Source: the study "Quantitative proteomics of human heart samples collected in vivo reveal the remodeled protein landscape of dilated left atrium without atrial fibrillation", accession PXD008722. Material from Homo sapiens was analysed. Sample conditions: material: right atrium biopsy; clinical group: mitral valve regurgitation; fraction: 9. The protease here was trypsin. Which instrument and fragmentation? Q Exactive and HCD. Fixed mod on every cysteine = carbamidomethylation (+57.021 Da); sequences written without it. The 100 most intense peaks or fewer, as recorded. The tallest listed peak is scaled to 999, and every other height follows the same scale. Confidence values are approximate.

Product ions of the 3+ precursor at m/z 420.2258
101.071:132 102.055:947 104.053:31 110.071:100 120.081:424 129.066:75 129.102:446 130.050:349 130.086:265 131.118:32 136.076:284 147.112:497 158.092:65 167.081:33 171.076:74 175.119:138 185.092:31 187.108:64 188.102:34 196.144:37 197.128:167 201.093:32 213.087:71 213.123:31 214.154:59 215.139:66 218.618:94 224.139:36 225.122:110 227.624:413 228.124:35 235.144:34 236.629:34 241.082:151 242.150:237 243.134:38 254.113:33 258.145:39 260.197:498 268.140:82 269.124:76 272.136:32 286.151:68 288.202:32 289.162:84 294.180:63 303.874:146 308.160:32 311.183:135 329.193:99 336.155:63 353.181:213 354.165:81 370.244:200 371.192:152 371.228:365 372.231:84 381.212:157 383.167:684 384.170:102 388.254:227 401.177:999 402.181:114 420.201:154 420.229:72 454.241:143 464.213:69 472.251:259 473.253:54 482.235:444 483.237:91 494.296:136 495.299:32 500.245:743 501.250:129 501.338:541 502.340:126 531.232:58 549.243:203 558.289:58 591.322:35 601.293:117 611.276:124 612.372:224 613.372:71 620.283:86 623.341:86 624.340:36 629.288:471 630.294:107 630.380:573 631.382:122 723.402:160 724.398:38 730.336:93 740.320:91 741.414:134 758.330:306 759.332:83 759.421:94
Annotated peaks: y1 +K 147.112 | y2 +L 260.197 | y3 +Q 388.254 | y4 +L 501.338 | y5 +E 630.380 | y6 +E 759.421 | b2 +ER 286.151 | b3 +D 401.177 | b3(2+) 201.093 | b4 +V 500.245 | b5 +E 629.288 | b6 +E 758.330 | y1-H2O 129.102 | y1-NH3 130.086 | y3-H2O 370.244 | y3-NH3 371.228 | y5-H2O 612.372 | y6-H2O 741.414 | b2-H2O 268.140 | b2-NH3 269.124 | b3-H2O 383.167 | b4-H2O 482.235 | b5-H2O 611.276 | b6-H2O 740.320 | a1 102.055 | a4 472.251 | a5 601.293 | a6 730.336 | int LQ-CO 214.154 | int EL-CO 215.139 | int EL-H2O 225.122 | int LQ 242.150 | int EL 243.134 | int RD 272.136 | int ELQ-H2O 353.181 | int ELQ 371.192 | Imm-Q 101.071 | y3-NH3 iso1 372.231 | b3-H2O iso1 384.170 | b3 iso1 402.181 | a4 iso1 473.253 | b4-H2O iso1 483.237 | b4 iso1 501.250 | y4 iso1 502.340 | y5-H2O iso1 613.372 | b5 iso1 630.294 | y5 iso1 631.382 | b6 iso1 759.332
Best candidate: ERDVEELQLK [99%]
Formula: C53H91N15O20
Theoretical neutral mass: 1257.6565 Da
Mass error: -0.7 ppm
Cleavages seen: 8 of 9
Protein: CAP-Gly domain-containing linker protein 1 (CLIP1, P30622)
Species: Homo sapiens
Observed mass: 1257.656 Da
Order not fixed by the main ion series: E1-R2